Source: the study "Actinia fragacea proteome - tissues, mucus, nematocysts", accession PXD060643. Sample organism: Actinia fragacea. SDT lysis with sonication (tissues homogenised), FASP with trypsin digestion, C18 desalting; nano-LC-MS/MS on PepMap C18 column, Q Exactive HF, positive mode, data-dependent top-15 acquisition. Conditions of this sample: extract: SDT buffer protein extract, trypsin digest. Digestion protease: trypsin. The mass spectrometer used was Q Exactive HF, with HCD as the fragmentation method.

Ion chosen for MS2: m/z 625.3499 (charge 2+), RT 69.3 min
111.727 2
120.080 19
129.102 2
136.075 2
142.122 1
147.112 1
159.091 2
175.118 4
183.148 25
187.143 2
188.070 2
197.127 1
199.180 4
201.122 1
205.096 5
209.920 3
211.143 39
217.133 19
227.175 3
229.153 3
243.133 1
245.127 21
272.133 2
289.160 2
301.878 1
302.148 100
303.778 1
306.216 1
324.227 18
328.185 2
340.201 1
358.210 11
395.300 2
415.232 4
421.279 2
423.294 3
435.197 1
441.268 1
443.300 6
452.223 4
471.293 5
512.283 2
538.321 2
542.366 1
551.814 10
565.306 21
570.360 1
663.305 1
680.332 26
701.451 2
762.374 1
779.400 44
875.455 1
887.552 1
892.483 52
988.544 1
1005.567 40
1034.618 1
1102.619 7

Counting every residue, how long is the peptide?
The peptide has 10 residues.

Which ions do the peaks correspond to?
175.118 is y1 | 289.160 is y2 | 452.223 is y3 | 565.306 is y4 | 680.332 is y5 | 779.400 is y6 | 892.483 is y7 | 1005.567 is y8 | 1102.619 is y9 | 551.814 is y9^2 | 245.127 is b2 | 358.210 is b3 | 471.293 is b4 | 570.360 is b5 | 272.133 is y2-17 | 435.197 is y3-17 | 663.305 is y5-17 | 762.374 is y6-17 | 875.455 is y7-17 | 988.544 is y8-17 | 340.201 is b3-18 | 217.133 is a2 | 443.300 is a4 | 542.366 is a5 | 183.148 is internal-PL-28 | 199.180 is internal-LL-28 | 211.143 is internal-PL | 227.175 is internal-LL | 324.227 is internal-PLL | 328.185 is internal-LVD | 423.294 is internal-PLLV | 441.268 is internal-LLVD | 538.321 is internal-PLLVD | 120.080 is immonium F | 136.075 is immonium Y

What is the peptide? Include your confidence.
FPLLVDLYNR
Certainty: 99%
Close rivals: none found